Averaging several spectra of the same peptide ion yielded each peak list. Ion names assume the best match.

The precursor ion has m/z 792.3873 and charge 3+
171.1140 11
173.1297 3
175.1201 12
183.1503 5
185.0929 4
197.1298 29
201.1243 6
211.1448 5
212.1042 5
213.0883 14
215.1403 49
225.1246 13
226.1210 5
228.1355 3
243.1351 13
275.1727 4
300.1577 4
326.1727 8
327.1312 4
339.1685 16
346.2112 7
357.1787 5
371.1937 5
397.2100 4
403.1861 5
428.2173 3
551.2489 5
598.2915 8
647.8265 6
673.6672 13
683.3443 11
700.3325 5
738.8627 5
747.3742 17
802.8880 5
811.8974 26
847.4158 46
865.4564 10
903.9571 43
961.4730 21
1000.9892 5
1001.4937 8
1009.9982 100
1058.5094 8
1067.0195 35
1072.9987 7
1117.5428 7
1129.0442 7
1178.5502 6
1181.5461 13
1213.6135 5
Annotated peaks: 175.1201 (y1 +R), 865.4564 (y6), 598.2915 (y9^2 +SQD), 647.8265 (y10^2 +V), 683.3443 (y11^2 +A), 747.3742 (y12^2 +Q), 811.8974 (y13^2 +E), 847.4158 (y14^2 +A), 903.9571 (y15^2 +L), 961.4730 (y16^2 +D), 1009.9982 (y17^2 +P), 673.6672 (y17^3), 1067.0195 (y18^2 +N), 243.1351 (b2 +EI), 357.1787 (b3 +N), 1178.5502 (y9-NH3), 738.8627 (y12-NH3^2), 802.8880 (y13-H2O^2), 1000.9892 (y17-H2O^2), 1001.4937 (y17-NH3^2), 1058.5094 (y18-NH3^2), 225.1246 (b2-H2O), 339.1685 (b3-H2O), 551.2489 (b5-H2O), 215.1403 (a2), 171.1140 (int AV), 185.0929 (int PD-CO), 212.1042 (int NP), 213.0883 (int PD), 228.1355 (int IN), 300.1577 (int DLA), 326.1727 (int PDL), 327.1312 (int NPD), 397.2100 (int PDLA), 428.2173 (int EQAV)
Interpretation: EINPDLAEQAVSQDEEYRLR
Chance of being right: 99%
PTMs: none | Chemical formula: C100H159N29O38 | Theoretical neutral mass: 2374.1401 Da

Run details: Species of origin: Escherichia coli. The spectra were recorded with HCD fragmentation.